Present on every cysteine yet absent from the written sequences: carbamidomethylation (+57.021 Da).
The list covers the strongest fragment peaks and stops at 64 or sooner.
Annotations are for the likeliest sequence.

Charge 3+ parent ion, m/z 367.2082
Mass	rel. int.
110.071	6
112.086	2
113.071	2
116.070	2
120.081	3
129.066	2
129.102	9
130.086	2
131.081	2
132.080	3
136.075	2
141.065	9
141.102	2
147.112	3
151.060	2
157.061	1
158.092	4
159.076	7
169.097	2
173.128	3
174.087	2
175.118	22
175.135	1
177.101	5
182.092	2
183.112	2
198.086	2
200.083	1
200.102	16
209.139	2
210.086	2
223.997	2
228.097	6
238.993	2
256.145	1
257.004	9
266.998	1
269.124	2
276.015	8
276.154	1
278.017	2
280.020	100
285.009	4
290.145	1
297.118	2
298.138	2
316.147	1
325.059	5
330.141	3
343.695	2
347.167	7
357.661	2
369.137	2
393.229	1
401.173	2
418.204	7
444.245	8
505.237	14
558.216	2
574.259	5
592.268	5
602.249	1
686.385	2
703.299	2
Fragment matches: y1 +K (147.112), y2 +E (276.154), y4 +PA (444.245), y6 +NK (686.385), y6^2+ (343.695), y7^2+ +V (393.229), y1-H2O (129.102), y1-NH3 (130.086), b3-NH3 (298.138), a2 (174.087)
Peptide matches:
1. NSLVNKPAEK: high
Monoisotopic mass: 1098.6033 Da; Error: -0.5 ppm; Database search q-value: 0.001; Measured neutral mass: 1098.603 Da

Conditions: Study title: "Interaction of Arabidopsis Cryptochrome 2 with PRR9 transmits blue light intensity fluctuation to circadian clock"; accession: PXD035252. The sample derives from Arabidopsis thaliana. Conditions of this sample: genotype: PRR9:PRR9-GFP transgenic; material: seedlings; treatment: blue light 40 µmol m-2 s-1; time: 5 h blue light from ZT0 (ZT5); medium: MS medium with 3% sucrose; extract: GFP-Trap immunoprecipitation of PRR9-GFP, on-bead trypsin digest. The proteins underwent trypsin digestion. Which instrument and fragmentation? Orbitrap Fusion Lumos and HCD.